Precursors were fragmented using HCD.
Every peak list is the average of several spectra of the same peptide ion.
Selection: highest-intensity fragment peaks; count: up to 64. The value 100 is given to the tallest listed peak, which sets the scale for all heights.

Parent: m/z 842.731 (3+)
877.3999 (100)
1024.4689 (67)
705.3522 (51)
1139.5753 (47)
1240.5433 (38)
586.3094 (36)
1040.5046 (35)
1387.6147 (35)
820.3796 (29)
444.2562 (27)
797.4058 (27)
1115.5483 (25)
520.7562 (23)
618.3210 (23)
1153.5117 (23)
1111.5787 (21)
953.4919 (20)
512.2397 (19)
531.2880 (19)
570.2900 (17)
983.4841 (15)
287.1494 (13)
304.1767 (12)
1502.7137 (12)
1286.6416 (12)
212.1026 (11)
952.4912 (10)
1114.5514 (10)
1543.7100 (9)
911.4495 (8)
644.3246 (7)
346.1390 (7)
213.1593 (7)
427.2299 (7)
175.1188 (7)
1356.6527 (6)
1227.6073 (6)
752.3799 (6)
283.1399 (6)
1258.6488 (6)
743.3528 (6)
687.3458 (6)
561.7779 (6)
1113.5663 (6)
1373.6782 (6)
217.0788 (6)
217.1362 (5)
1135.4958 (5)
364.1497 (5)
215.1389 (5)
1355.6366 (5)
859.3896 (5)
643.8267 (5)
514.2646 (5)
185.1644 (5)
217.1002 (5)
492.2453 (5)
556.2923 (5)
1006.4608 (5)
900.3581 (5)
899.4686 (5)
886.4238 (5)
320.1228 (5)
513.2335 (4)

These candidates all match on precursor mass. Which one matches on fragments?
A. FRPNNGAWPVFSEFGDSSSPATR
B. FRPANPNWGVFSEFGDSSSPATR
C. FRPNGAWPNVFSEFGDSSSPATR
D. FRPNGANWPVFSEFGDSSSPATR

Final answer: B, FRPANPNWGVFSEFGDSSSPATR. Matched b and y fragment ions: 23 for A, 26 for B, 23 for C and 23 for D.

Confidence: 0.99
Matched peaks:
y1	175.12
int. NP	212.10
int. SE	217.08
int. PAN	283.14
b2-NH3	287.15
b2	304.18
int. FGD	320.12
int. FSE-H2O	346.14
int. FSE	364.15
y4-NH3	427.23
y4	444.26
b8++	492.25
b9-NH3++	512.24
y5-NH3	514.26
b9++	520.76
y5	531.29
b10-NH3++	561.78
b10++	570.29
b5	586.31
y6	618.32
b11++	643.83
b11++ iso1	644.32
b12++	687.35
y7	705.35
b13-NH3++	743.35
b7	797.41
y8	820.38
y9-H2O	859.39
y9	877.40
b8	983.48
y10-H2O	1006.46
y10	1024.47
b9	1040.50
a10	1111.58
y11-H2O	1135.50
b10	1139.58
y11	1153.51
y12	1240.54
a11	1258.65
b11	1286.64
b12-NH3	1356.65
b12	1373.68
y13	1387.61
b13	1502.71
y15	1543.71